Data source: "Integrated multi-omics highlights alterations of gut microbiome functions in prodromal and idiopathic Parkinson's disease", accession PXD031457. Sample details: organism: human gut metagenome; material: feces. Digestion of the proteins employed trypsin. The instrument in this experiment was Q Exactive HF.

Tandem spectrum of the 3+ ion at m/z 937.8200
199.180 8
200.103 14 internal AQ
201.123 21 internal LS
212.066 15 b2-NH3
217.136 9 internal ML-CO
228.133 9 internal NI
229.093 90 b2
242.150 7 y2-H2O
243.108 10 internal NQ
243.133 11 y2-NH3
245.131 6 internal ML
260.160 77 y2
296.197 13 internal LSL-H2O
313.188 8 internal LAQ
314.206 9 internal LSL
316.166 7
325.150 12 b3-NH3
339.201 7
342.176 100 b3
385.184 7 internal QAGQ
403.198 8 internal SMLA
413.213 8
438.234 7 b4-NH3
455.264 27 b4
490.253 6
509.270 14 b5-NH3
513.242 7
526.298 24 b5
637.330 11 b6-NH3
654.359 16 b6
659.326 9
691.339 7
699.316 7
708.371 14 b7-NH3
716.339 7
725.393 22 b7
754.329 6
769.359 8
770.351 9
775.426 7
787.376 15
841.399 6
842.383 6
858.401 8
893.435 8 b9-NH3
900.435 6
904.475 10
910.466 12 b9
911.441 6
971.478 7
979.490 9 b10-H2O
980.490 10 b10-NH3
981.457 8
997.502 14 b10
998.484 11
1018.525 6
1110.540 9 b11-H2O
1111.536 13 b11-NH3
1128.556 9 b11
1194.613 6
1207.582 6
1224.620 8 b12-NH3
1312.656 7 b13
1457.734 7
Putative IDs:
#1 NNILAQAGQSMLAQANQSNQGVLSLLQ 90%
Molecular formula: C117H199N37O41S; Calculated monoisotopic mass: 2810.4345 Da; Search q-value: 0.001; Residues whose order the peaks leave open: G8-Q9, L12-A13, Q14-L25, L26-Q27